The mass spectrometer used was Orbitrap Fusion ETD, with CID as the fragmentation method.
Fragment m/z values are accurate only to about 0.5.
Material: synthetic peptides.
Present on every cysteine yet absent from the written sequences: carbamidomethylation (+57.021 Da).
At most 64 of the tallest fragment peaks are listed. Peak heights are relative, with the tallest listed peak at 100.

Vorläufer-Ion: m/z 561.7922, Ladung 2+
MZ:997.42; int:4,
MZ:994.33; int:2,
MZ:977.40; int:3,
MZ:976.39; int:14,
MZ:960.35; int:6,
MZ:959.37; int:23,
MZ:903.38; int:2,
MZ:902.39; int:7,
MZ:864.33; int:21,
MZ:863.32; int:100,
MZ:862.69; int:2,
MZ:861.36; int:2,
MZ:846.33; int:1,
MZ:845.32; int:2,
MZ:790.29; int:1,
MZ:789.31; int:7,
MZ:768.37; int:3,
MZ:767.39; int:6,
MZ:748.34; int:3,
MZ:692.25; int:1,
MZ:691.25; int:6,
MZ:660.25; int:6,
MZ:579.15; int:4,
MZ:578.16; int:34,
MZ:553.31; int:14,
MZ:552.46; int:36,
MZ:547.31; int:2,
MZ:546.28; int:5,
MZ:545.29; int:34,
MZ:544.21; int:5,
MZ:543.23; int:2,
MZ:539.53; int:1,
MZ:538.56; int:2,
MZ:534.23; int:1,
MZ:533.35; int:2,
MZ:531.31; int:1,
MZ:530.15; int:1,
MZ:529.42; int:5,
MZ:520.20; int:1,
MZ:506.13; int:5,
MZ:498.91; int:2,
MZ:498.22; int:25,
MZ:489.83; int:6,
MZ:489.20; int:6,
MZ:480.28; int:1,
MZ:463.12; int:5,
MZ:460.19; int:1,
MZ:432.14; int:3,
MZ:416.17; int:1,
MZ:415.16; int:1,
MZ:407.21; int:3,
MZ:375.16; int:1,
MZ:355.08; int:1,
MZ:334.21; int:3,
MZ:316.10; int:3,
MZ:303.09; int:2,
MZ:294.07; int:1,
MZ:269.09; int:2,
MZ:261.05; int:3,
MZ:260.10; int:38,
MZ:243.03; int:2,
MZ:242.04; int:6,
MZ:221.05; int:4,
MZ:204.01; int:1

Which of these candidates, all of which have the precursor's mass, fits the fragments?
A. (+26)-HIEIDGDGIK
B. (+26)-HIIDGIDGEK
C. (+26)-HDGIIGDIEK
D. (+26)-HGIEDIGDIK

D fits best.

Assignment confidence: highly likely, 85%
Fragment annotation:
  260.10 y2
  375.16 y3
  432.14 y4
  545.29 y5
  660.25 y6
  789.31 y7
  902.39 y8
  959.37 y9
  221.05 b2
  334.21 b3
  463.12 b4
  578.16 b5
  691.25 b6
  748.34 b7
  863.32 b8
  976.39 b9
  242.04 y2-H2O
  316.10 b3-H2O
  845.32 b8-H2O
  552.46 parent-H2O++
  546.28 y5 iso1
  579.15 b5 iso1
  692.25 b6 iso1
  790.29 y7 iso1
  846.33 b8-H2O iso1
  864.33 b8 iso1
  903.38 y8 iso1
  960.35 y9 iso1
  977.40 b9 iso1